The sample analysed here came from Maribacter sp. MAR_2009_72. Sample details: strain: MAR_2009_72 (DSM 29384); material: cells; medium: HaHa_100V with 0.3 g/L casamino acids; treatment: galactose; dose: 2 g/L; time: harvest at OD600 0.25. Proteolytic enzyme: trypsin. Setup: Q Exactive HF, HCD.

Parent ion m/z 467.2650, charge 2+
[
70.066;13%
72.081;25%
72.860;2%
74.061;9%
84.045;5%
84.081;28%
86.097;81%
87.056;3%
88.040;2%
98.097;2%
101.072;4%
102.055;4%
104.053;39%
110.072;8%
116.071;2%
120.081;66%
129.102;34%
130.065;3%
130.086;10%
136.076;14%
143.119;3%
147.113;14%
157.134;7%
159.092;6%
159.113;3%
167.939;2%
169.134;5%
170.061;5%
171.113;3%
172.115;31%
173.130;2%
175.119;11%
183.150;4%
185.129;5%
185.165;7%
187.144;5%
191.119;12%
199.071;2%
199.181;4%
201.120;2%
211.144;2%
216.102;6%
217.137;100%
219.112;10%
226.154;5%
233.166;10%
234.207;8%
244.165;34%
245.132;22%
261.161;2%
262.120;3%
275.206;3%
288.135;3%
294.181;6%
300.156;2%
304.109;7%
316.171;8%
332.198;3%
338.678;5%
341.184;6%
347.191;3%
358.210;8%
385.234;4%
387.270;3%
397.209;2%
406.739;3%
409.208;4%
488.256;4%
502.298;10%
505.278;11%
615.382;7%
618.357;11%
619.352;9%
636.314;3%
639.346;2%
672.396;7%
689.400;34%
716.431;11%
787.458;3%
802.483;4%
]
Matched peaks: 70.066: immonium P | 84.081: immonium K-NH3 | 86.097: immonium L/I | 87.056: immonium N | 104.053: immonium M | 120.081: immonium F | 129.102: y1-H2O | 130.086: y1-NH3 | 147.113: y1 | 157.134: internal LA-CO | 185.129: internal LA | 217.137: a2 | 226.154: y2-H2O | 233.166: internal LF-CO | 244.165: y2 | 245.132: b2 | 261.161: internal LF | 262.120: internal FN | 316.171: b3 | 332.198: internal ALF | 341.184: y3-NH3 | 358.210: y3 | 488.256: y4-NH3 | 505.278: y4 | 618.357: y5 | 689.400: y6 | 802.483: y7
Peptide call: MLALFNPK
Confidence: 99%
Elemental formula: C44H72N10O10S; Monoisotopic mass: 932.5154 Da; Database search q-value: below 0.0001